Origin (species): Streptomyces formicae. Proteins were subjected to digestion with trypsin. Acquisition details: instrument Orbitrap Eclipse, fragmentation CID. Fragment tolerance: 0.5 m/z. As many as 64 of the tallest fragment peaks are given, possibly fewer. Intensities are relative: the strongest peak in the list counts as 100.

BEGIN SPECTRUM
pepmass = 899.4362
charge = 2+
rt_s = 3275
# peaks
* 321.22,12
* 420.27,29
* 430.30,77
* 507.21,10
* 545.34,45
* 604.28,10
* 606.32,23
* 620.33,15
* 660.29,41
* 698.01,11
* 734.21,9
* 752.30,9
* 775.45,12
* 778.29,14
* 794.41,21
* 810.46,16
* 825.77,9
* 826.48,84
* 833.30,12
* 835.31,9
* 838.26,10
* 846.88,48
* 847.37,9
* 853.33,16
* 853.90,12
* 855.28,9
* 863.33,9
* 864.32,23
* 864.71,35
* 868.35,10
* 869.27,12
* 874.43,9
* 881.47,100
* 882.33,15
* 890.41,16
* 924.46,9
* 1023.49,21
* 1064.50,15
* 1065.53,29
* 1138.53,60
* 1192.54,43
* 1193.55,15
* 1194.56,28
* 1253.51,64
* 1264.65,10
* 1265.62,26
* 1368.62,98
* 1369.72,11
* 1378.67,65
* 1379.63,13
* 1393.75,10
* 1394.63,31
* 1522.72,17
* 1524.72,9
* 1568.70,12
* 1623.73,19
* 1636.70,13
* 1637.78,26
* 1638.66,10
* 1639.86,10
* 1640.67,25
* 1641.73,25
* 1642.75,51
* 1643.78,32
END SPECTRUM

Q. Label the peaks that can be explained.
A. y4 (430.30) | y5 +D (545.34) | y6 +D (660.29) | y7 +D (775.45) | y8 +V (874.43) | y11 +SC(cam)A (1192.54) | y13 +SV (1378.67) | b1 +(tmtpro)-D (420.27) | b2 +S (507.21) | b3 +V (606.32) | b5 +SC(cam) (853.33) | b6 +A (924.46) | b7 +V (1023.49) | b8 +D (1138.53) | b9 +D (1253.51) | b10 +D (1368.62) | b12 +GV (1524.72) | b13 +V (1623.73) | b5-H2O (835.31) | precursor-H2O++ (890.41) | y11 isotope (1193.55) | b10 isotope (1369.72) | y13 isotope (1379.63)

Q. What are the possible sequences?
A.
1. (tmtpro)-DSVSC(cam)AVDDDGVVR: near certain